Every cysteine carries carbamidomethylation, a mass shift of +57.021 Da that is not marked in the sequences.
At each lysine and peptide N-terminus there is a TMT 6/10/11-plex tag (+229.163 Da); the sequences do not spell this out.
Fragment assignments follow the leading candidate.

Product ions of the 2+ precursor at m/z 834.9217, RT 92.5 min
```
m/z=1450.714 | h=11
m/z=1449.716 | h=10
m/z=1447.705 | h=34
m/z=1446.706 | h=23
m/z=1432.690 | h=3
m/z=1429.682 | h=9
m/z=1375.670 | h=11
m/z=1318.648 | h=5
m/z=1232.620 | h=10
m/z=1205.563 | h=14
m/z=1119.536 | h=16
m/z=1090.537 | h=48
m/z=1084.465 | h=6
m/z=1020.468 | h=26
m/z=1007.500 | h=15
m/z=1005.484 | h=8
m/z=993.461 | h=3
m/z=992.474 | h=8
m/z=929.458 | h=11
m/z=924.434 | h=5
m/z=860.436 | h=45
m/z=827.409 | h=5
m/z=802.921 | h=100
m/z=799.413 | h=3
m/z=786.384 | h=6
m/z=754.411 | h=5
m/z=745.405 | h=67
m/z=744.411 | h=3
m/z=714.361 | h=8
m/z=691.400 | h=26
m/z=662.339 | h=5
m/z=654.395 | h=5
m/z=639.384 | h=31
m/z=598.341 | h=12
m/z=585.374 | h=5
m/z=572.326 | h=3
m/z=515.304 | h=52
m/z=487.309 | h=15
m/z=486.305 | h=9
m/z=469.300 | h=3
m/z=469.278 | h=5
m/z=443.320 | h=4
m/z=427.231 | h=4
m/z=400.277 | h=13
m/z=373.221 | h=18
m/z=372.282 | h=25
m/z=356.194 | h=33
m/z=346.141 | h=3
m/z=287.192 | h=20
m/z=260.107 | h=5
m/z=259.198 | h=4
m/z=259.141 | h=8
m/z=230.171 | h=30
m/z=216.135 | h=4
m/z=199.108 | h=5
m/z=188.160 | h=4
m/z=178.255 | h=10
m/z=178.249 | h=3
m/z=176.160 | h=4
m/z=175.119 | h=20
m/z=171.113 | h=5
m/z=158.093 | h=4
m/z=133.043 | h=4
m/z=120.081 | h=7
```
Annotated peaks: 175.119 is y1, 373.221 is y3, 486.305 is y4, 585.374 is y5, 745.405 is y6, 860.436 is y7, 1007.500 is y8, 287.192 is b1, 400.277 is b2, 515.304 is b3, 662.339 is b4, 924.434 is b6, 1084.465 is b7, 158.093 is y1-NH3, 259.141 is y2-NH3, 356.194 is y3-NH3, 469.278 is y4-NH3, 1090.537 is y9-CH4SO, 1205.563 is y10-CH4SO, 1318.648 is y11-CH4SO, 598.341 is b4-CH4SO, 1020.468 is b7-CH4SO, 1119.536 is b8-CH4SO, 1232.620 is b9-CH4SO, 1375.670 is b10-H2O, 259.198 is a1, 372.282 is a2, 487.309 is a3, 802.921 is precursor-CH4SO 2+, 171.113 is internal PT-CO, 199.108 is internal PT, 260.107 is internal CV, 120.081 is imm F, 133.043 is imm C(cam), 230.171 is tag ion
Possible identities:
1. GIDM[+15.9949]FDCVLPTR (near certain, 99%)
Theoretical neutral mass: 1667.8214 Da
Explained intensity: 72%
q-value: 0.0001
Protein's organism: Desulfitobacterium hafniense
Neutral mass: 1667.829 Da

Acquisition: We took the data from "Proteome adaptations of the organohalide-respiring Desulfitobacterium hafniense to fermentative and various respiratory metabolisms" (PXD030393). Sample organism: Desulfitobacterium hafniense DCB-2. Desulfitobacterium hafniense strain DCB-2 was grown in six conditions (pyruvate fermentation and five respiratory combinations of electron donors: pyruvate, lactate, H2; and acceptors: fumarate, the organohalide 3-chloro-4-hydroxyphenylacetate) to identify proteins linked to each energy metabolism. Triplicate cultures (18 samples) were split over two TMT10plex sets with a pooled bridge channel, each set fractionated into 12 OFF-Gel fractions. Conditions of this sample: strain: DCB-2; material: cells; extract: OFF-Gel peptide fraction; fraction: 01. Proteolytic enzyme: trypsin. Tandem mass spectra were obtained on Orbitrap Fusion Lumos by means of HCD fragmentation.